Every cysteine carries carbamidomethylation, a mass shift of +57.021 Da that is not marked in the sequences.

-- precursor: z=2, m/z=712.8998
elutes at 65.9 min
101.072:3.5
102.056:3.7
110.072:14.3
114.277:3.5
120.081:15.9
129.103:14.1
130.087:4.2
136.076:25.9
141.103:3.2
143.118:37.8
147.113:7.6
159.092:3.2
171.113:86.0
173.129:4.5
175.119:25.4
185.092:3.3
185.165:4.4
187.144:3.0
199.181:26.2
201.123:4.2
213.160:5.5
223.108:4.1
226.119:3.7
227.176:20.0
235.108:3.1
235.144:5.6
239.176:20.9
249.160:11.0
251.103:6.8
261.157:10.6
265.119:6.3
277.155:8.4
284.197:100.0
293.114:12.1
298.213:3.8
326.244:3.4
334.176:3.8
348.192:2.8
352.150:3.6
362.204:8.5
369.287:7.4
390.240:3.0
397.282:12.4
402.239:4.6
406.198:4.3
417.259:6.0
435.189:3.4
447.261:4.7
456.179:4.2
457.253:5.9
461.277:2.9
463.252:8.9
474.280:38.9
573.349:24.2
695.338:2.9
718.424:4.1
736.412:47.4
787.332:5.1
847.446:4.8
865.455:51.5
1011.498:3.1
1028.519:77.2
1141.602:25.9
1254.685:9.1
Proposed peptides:
1. AVLLYEYVGK[GG]R: 99%
Modifications: a diglycine remnant of ubiquitin on K10; Elemental formula: C66H105N17O18; Theoretical neutral mass: 1423.7823 Da; Precursor neutral mass: 1423.785 Da; Order not fixed by the main ion series: A1-V2
Ions assigned: [(175.119, "y(1)+"), (417.259, "y(2)+"), (474.280, "y(3)+"), (573.349, "y(4)+"), (736.412, "y(5)+"), (865.455, "y(6)+"), (1028.519, "y(7)+"), (1141.602, "y(8)+"), (1254.685, "y(9)+"), (171.113, "b(2)+"), (284.197, "b(3)+"), (397.282, "b(4)+"), (457.253, "y(3)-NH3+"), (847.446, "y(6)-H2O+"), (1011.498, "y(7)-NH3+"), (143.118, "a(2)+"), (369.287, "a(4)+"), (185.165, "internal VL-CO"), (199.181, "internal LL-CO"), (213.160, "internal VL"), (227.176, "internal LL"), (249.160, "internal LY-CO"), (265.119, "internal YE-CO"), (277.155, "internal LY"), (293.114, "internal YE"), (326.244, "internal VLL"), (390.240, "internal LLY"), (406.198, "internal LYE"), (456.179, "internal YEY"), (102.056, "imm E"), (136.076, "imm Y")]

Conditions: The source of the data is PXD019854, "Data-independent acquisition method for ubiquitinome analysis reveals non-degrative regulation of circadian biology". Sample: Homo sapiens. Proteins were subjected to digestion with trypsin. The fragmentation method was HCD, and the measurements were made on Q Exactive.